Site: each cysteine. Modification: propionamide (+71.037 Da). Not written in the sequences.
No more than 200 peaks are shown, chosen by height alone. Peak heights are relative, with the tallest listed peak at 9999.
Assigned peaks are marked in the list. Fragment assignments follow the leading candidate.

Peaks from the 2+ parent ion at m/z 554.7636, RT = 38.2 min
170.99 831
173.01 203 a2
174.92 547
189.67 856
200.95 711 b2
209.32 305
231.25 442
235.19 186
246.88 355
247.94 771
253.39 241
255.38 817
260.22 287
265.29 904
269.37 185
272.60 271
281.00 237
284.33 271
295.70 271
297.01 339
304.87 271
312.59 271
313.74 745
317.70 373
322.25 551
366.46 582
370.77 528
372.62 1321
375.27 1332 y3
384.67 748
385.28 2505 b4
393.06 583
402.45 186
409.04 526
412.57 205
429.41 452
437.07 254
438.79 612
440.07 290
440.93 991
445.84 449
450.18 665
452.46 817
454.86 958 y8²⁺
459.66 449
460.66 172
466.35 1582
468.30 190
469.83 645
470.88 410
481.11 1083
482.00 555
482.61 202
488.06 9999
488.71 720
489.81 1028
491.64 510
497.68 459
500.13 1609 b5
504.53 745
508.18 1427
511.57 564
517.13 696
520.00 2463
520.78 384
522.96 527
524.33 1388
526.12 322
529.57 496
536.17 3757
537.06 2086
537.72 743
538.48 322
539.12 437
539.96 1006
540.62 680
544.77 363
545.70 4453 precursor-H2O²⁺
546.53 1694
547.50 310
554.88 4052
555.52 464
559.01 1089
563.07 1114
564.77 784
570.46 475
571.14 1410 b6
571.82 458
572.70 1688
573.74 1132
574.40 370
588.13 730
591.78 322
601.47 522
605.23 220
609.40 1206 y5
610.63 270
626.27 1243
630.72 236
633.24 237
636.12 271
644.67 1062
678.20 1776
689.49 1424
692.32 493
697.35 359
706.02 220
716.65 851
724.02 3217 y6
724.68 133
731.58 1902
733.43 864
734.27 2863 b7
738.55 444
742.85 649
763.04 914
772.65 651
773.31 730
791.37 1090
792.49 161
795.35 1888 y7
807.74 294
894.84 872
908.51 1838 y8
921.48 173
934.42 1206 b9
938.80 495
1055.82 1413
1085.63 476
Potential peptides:
1. AELADAYAER | 0.99
Modified residues: none | Molecular formula: C47H73N13O18 | Precursor mass error: -6.3 ppm | Matched intensity: 22% | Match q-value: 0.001 | Source protein: Pyruvate:ferredoxin oxidoreductase (nifJ, A0ABQ0EAY1) | Protein's organism: Desulfovibrio falkowii | Measured neutral mass: 1107.513 Da | Order not fixed by the main ion series: A1-E2, A8-E9

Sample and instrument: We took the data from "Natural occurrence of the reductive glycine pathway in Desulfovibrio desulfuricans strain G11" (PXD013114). Species: Desulfovibrio falkowii. The sample: strain: G11 (DSM 7057); material: cells; medium: heterotrophic (acetate/H2/CO2/sulphate); time: late exponential phase. The peptides result from digestion with trypsin. The mass spectrometer used was LTQ Orbitrap, with CID as the fragmentation method. MS2 resolution: low (0.5 m/z tolerance).